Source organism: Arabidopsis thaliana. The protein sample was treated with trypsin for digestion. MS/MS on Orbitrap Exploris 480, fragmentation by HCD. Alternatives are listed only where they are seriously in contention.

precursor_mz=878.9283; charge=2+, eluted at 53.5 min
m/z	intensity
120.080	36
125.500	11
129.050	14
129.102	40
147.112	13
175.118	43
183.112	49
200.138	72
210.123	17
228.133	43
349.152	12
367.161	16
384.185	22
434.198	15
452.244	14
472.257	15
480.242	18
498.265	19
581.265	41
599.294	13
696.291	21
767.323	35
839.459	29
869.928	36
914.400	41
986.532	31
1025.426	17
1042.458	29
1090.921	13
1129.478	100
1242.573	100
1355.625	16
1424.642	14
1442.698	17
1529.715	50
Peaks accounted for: 120.080 -> F immonium; 175.118 -> y1; 200.138 -> a2; 210.123 -> b2-18; 228.133 -> b2; 384.185 -> b4-18; 434.198 -> y4; 581.265 -> y5; 696.291 -> y6; 767.323 -> y7; 869.928 -> parent-18^2; 914.400 -> y8; 1025.426 -> y9-17; 1042.458 -> y9; 1129.478 -> y10; 1242.573 -> y11; 1442.698 -> y13; 1529.715 -> y14
Candidates, best first:
  QVSSILSQFADFSGDR [99%]
Elemental formula: C76H117N21O27; Precursor error: -0.4 ppm; Explained intensity: 69%; Bonds covered: 11 of 15; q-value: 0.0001; Residues the ladder does not order: Q1-V2, S4-I5, S13-D15